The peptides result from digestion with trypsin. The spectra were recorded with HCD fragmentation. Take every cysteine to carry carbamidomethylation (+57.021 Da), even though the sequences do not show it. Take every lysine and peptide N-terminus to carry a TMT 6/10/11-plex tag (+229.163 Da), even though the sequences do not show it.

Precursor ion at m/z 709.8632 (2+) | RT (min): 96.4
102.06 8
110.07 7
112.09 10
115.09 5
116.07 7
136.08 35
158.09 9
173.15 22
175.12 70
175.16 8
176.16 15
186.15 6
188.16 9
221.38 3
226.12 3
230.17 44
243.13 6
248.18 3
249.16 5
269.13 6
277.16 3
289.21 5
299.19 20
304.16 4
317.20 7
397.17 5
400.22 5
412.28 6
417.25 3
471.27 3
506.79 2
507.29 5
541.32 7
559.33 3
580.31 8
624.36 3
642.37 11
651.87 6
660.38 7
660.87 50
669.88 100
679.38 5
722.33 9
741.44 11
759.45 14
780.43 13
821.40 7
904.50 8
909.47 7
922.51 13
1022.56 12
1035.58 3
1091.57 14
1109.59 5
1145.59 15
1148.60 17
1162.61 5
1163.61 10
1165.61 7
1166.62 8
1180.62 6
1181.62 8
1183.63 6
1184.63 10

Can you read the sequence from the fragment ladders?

A neutral mass of 1417.712 Da follows from the precursor at m/z 709.8632 with charge 2+.

Start at 19.018 (water plus a proton) and follow the y series from the C-terminus:
y1 175.12: +156.10 = R
y2 304.16: +129.04 = E
y3 417.25: +113.09 = L/I
y4 580.31: +163.06 = Y
y5 679.38: +99.07 = V
y6 780.43: +101.05 = T
y7 909.47: +129.04 = E
y8 1022.56: +113.09 = L/I
Last y ion to whole peptide (MH+): 396.16 = S(+79.97) with the terminal +229.16

The peptide assignment is S(+79.97)LETVYLER, for which the calculated mass is 1417.706 Da. The mass differences alone cannot distinguish L from I.

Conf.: confident
Annotation: Imm-E 102.06, Imm-R-NH3 112.09, Imm-Y 136.08, y1-NH3 158.09, y1 175.12, intact tag 230.17, y2 304.16, b1 397.17, y3-NH3 400.22, b2-H3PO4 412.28, y3 417.25, b3-H3PO4 541.32, y4 580.31, b4-H3PO4 642.37, prec-H3PO4²⁺ 660.87, y5 679.38, b4-H2O 722.33, b5-H3PO4 741.44, y6 780.43, b5-H2O 821.40, b6-H3PO4 904.50, y7 909.47, y8 1022.56